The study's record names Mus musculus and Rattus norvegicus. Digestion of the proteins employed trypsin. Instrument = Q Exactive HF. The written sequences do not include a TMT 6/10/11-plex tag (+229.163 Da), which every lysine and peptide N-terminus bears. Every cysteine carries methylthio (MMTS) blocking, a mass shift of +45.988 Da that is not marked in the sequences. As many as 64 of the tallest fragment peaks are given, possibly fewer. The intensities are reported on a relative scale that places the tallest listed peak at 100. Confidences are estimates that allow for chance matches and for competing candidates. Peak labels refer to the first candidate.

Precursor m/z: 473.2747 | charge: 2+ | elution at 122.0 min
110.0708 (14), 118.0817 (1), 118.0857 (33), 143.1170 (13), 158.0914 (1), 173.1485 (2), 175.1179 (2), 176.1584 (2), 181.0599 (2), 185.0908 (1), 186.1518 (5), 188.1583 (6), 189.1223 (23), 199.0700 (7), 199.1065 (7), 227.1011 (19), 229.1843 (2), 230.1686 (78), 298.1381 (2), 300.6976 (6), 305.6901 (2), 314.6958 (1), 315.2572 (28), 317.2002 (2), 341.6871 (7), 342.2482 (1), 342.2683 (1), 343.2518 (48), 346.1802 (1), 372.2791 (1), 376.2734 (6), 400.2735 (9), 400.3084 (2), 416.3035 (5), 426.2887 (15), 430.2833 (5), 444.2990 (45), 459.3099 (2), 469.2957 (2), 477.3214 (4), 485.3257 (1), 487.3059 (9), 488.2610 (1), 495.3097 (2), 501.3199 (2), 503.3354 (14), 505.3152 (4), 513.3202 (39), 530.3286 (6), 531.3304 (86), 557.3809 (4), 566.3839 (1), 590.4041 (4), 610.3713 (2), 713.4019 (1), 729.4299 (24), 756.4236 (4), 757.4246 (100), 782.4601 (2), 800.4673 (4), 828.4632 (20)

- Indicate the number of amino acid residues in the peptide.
  7 amino acid residues.

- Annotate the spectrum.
  118.0857 [y1], 185.0908 [internal SP], 189.1223 [y2], 199.1065 [internal PE-CO], 227.1011 [internal PE], 230.1686 [whole tag], 298.1381 [internal PEA], 315.2572 [a1], 343.2518 [b1], 416.3035 [a2], 426.2887 [b2-H2O], 444.2990 [b2], 503.3354 [a3], 513.3202 [b3-H2O], 531.3304 [b3], 610.3713 [b4-H2O], 729.4299 [a5], 757.4246 [b5], 800.4673 [a6], 828.4632 [b6]

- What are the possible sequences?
  ITSPEAV
Reliability: 0.98
Competing matches: none in contention